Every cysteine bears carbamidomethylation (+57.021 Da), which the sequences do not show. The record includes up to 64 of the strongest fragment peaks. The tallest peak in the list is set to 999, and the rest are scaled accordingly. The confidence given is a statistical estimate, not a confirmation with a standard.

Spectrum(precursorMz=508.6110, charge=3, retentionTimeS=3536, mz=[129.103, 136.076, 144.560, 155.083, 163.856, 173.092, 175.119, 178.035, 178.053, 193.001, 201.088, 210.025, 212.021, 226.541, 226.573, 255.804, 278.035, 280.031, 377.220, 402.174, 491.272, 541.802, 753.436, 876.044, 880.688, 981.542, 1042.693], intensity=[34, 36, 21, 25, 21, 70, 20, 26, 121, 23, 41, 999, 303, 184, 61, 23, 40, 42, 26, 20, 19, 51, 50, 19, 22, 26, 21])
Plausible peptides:
  AEGALTEVHSILQR - fairly confident
Modifications: none
Chemical formula: C65H110N20O22
Theoretical neutral mass: 1522.8104 Da
Precursor error: +0.5 ppm
Matched intensity: 13%
Bond coverage: 5 of 13
Source protein: Flagellin (CBS1_06785, A0ABX5QSU7)
Organism: Fervidobacterium changbaicum
Specificity: one end was not made by the enzyme
Peak labels: [(173.092, "a2"), (175.119, "y1"), (201.088, "b2"), (377.220, "y6(2+)"), (491.272, "y8(2+)"), (541.802, "y9(2+)"), (753.436, "y6"), (981.542, "y8")]

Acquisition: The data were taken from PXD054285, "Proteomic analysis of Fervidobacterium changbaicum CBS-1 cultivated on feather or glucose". The biological material was derived from Fervidobacterium changbaicum. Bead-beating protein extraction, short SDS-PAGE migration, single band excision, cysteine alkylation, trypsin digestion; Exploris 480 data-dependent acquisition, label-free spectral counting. Conditions of this sample: strain: CBS-1; genome: CP026721. Proteins were cut into peptides with trypsin. The peptides were measured on Orbitrap Exploris 480.